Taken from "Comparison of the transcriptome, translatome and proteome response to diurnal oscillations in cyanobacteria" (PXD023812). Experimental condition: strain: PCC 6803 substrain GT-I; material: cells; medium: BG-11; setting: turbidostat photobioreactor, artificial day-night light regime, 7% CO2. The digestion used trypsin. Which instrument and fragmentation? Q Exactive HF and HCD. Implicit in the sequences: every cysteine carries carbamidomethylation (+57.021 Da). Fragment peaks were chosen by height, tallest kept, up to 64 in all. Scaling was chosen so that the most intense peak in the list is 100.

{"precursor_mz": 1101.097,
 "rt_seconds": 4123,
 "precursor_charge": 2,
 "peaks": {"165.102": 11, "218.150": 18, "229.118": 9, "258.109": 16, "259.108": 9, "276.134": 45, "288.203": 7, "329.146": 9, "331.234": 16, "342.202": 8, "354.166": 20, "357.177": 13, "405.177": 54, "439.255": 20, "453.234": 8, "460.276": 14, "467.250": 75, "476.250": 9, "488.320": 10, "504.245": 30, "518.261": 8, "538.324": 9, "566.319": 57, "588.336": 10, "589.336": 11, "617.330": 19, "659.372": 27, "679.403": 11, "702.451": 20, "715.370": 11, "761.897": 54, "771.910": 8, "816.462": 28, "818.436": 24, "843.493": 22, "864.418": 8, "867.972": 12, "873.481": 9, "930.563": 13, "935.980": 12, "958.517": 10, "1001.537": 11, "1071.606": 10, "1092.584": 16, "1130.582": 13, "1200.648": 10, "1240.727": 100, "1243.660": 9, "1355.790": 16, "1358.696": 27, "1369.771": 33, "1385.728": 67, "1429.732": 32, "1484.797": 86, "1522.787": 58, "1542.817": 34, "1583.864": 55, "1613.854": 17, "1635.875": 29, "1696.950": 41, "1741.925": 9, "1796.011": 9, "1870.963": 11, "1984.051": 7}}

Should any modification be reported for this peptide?
Yes. On the peptide: cyclisation to pyroglutamate on the N-terminus.

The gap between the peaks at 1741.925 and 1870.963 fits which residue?
The residue mass of glutamate (E) is 129.043, which matches the gap of 129.038.

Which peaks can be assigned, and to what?
218.150 y2 | 229.118 int LD | 258.109 int QE | 329.146 int AQE | 331.234 y3 | 354.166 b3 | 439.255 a4 | 460.276 y4 | 467.250 b4 | 538.324 a5 | 566.319 b5 | 588.336 y5 | 659.372 y6 | 679.403 b6 | 715.370 b13++ | 761.897 y14++ | 771.910 b14++ | 816.462 b7 | 818.436 y15++ | 843.493 y8 | 867.972 y16++ | 873.481 b8 | 935.980 b17++ | 958.517 y9 | 1001.537 b9 | 1071.606 y10 | 1092.584 prec-NH3++ | 1130.582 b10 | 1200.648 y11 | 1243.660 b11 | 1358.696 b12 | 1385.728 y13 | 1429.732 b13 | 1522.787 y14 | 1542.817 b14 | 1613.854 b15 | 1635.875 y15 | 1741.925 b16 | 1870.963 b17 | 1984.051 b18

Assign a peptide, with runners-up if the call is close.
[-17.0265]-QELLVIHGQELDAIAQELAK (confident)

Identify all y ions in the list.
y2, y3, y4, y5, y6, y8, y9, y10, y11, y13, y14, y15 and y16.

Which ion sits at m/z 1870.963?
The peak at m/z 1870.963 comes from b17, that is, the first 17 residues (QELLVIHGQELDAIAQE), charge 1+.